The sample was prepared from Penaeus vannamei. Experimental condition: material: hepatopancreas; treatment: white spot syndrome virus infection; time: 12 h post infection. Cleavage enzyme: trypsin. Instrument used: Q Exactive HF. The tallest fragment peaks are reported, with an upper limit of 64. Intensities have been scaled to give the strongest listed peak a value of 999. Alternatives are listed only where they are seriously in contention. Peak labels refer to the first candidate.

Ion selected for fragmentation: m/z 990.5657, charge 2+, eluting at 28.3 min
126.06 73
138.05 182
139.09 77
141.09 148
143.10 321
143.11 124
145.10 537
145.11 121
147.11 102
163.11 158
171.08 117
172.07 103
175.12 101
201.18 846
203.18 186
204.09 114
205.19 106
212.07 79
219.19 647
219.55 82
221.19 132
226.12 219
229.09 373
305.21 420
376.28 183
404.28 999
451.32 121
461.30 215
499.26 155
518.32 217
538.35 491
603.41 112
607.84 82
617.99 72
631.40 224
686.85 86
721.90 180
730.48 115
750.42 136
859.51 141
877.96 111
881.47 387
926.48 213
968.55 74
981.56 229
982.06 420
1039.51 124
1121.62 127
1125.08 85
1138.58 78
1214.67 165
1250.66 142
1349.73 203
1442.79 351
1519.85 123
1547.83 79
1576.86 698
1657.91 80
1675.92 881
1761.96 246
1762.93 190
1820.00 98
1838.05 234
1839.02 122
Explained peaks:
  451.32 y1+ +K(+304.21)
  538.35 y2+ +S
  750.42 y4+ +PD
  1121.62 y7+ +TNR
  1250.66 y8+ +E
  1349.73 y9+ +V
  1519.85 y11+ +GI
  1576.86 y12+ +G
  404.28 b1+ +(+304.21)-V
  461.30 b2+ +G
  518.32 b3+ +G
  631.40 b4+ +I
  730.48 b5+ +V
  859.51 b6+ +E
  1442.79 b11+
  721.90 b11++
  376.28 a1+
  981.56 p-H2O++
  982.06 p-NH3++
  305.21 intact tag
Interpretation: (+304.21)-VGGIVETNRPDSK(+304.21)
Match confidence: 99%
Mods: an iTRAQ 8-plex tag on the N-terminus and an iTRAQ 8-plex tag on K13 | Chemical formula: C71[13C]14H146N24[15N]2O27 | Theoretical neutral mass: 1979.1261 Da | Precursor error: -4.7 ppm | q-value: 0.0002 | Protein: 26S proteasome non-ATPase regulatory subunit 6 (C7M84_014362, A0A423STL8) | Residues: 350-362 | Measured neutral mass: 1979.117 Da